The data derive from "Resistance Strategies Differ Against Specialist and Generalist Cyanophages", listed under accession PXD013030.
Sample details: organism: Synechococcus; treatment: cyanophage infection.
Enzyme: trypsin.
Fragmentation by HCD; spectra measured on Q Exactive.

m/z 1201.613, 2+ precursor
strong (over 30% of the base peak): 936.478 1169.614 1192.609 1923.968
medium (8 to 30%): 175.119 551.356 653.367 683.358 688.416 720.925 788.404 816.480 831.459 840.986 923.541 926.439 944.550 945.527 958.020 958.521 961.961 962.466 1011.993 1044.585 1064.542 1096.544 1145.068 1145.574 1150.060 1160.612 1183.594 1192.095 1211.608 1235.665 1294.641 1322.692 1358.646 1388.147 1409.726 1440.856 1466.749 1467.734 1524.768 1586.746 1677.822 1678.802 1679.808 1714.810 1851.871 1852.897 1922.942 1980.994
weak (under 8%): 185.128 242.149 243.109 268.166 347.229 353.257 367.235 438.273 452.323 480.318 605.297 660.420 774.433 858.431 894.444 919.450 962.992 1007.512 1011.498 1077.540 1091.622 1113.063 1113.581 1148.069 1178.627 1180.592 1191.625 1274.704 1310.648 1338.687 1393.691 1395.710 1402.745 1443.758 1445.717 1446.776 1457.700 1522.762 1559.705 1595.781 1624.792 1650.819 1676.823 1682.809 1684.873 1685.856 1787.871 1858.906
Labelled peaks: y1 at 175.119, b3 at 268.166, internal PGLV at 367.235, internal PGLVA at 438.273, a5 at 452.323, b5 at 480.318, b6 at 551.356, y5 at 653.367, a7 at 660.420, b7 at 688.416, b8 at 816.480, y16-CH4SO^2 at 894.444, y8-NH3 at 919.450, y16^2 at 926.439, y8 at 936.478, b9 at 945.527, y17^2 at 961.961, y17^2 isotope at 962.466, y9 at 1007.512, y18^2 at 1011.498, y18^2 isotope at 1011.993, b10 at 1044.585, y10 at 1064.542, y20^2 at 1096.544, y21^2 at 1145.068, y21^2 isotope at 1145.574, parent-CH4SO^2 at 1169.614, b11 at 1191.625, parent-H2O^2 at 1192.609, y11 at 1211.608, y12-CH4SO at 1294.641, b12 at 1338.687, y12 at 1358.646, b13 at 1395.710, b14-CH4SO at 1402.745, y13 at 1457.700, b14 at 1466.749, y14-CH4SO at 1522.762, y14 at 1586.746, y15-CH4SO at 1650.819, b17-CH4SO at 1685.856, y15 at 1714.810, y16-CH4SO at 1787.871, y16 at 1851.871, y17-CH4SO at 1858.906
Putative peptide: LPGLVAHQEVM[+15.9949]FGAPGETYTLR, confident, 99%
Theoretical neutral mass: 2401.2100 Da; Backbone bonds with an ion: 16 of 21; Residues the ladder does not order: P15-E17, T18-L21